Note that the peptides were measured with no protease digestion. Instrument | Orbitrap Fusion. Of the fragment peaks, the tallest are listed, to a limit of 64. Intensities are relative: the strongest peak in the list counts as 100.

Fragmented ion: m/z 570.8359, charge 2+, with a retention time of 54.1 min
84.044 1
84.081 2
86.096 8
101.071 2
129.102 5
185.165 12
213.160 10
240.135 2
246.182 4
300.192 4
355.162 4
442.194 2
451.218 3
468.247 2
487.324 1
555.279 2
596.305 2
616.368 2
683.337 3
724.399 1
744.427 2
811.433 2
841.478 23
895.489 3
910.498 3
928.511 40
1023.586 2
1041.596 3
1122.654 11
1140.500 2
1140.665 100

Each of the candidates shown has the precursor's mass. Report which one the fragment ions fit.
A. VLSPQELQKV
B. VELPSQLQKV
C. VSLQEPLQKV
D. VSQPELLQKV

It is A, VLSPQELQKV. b and y ions with a match: 11 for A, 5 for B, 7 for C and 5 for D.

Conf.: confident
Annotated peaks:
- 84.04: imm E-H2O
- 84.08: imm K-NH3
- 86.10: imm L/I
- 101.07: imm Q
- 185.17: a2
- 213.16: b2
- 246.18: y2
- 300.19: b3
- 355.16: PQE internal
- 442.19: SPQE internal
- 468.25: PQEL internal
- 487.32: y4
- 596.31: PQELQ internal
- 616.37: y5
- 724.40: PQELQK internal
- 744.43: y6
- 841.48: y7
- 895.49: b8
- 910.50: y8-H2O
- 928.51: y8
- 1023.59: b9
- 1041.60: y9
- 1140.67: parent